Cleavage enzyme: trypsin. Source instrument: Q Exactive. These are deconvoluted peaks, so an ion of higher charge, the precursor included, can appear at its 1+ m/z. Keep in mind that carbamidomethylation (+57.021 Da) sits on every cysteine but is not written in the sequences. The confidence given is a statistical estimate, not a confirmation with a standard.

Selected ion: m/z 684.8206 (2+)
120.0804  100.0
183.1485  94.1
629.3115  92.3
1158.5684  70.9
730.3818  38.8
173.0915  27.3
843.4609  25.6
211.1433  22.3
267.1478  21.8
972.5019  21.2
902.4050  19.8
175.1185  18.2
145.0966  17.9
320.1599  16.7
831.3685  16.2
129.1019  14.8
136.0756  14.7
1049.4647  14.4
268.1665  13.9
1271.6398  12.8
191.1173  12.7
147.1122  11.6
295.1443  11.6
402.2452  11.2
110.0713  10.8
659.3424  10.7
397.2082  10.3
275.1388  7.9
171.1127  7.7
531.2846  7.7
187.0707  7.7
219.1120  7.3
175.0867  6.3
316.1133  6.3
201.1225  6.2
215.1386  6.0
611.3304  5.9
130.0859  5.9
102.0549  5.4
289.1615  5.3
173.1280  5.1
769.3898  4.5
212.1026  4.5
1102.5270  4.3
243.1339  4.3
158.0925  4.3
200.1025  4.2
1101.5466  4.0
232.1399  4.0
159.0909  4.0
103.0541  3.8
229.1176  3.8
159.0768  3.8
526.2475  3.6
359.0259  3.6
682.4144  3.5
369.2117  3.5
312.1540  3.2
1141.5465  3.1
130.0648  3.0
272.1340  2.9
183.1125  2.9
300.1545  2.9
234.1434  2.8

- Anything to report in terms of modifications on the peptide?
  No, there is none to report.

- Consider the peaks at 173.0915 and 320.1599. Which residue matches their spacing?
  Gap of 147.0684 observed, consistent with residue mass 147.0684 for phenylalanine (F).

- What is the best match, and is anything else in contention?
  TAFFASDPNWGR, secure, 99%

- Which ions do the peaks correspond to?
  y1 +R at 175.1185, y2 +G at 232.1399, y5 +PNW at 629.3115, y7 +SD at 831.3685, y8 +A at 902.4050, y9 +F at 1049.4647, b2 +TA at 173.0915, b3 +F at 320.1599, y1-NH3 at 158.0925, a2 at 145.0966, F immonium at 120.0804, W immonium at 159.0909

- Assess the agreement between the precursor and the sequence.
  Error in ppm: +0.6 (calculated m/z 684.8202).

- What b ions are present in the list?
  b2 and b3.

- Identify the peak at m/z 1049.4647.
  m/z 1049.4647 is assigned as y9, that is, the last 9 residues (FASDPNWGR), charge 1+.